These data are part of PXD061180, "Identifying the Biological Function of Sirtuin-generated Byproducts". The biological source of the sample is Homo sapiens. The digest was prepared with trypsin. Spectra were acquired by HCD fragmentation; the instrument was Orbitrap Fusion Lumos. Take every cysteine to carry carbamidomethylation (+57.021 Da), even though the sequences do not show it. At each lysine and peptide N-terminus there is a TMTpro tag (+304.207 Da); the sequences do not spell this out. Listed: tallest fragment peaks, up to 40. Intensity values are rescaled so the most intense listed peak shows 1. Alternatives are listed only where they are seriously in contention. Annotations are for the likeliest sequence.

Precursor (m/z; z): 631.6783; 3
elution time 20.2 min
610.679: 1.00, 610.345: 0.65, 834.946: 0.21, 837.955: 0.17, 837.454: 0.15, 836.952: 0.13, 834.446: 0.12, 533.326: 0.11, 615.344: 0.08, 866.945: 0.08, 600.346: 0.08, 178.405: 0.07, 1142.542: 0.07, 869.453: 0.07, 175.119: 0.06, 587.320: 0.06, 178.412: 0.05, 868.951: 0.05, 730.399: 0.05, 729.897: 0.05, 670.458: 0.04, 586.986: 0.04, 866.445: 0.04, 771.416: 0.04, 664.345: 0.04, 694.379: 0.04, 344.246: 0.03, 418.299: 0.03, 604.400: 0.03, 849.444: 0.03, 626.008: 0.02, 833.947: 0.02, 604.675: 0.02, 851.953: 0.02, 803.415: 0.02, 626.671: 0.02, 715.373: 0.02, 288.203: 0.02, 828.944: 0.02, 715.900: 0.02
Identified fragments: [(175.119, "y1 +R"), (288.203, "y2 +L"), (664.345, "y6"), (418.299, "b1 +I"), (344.246, "b3^2+ +LR"), (615.344, "b9^2+"), (694.379, "b11^2+ +AS"), (729.897, "b12^2+ +A"), (803.415, "b13^2+ +M[+15.9949]"), (600.346, "y6-64"), (715.373, "y7-64"), (1142.542, "y12-64"), (670.458, "b3-17"), (610.345, "p-64^3+"), (626.008, "p-17^3+"), (610.679, "p-64^3+ iso1"), (730.399, "b12^2+ iso1")]
Suggested sequence: ILRPGGSEDASAM[+15.9949]LR (good, 85%)
Modified residues: oxidation on M13; Chemical formula: C73[13C]7H138N22[15N]2O26S; Monoisotopic mass: 1892.0110 Da; Bond coverage: 7 of 14; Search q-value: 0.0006; Protein's organism: Homo sapiens; Precursor neutral mass: 1892.013 Da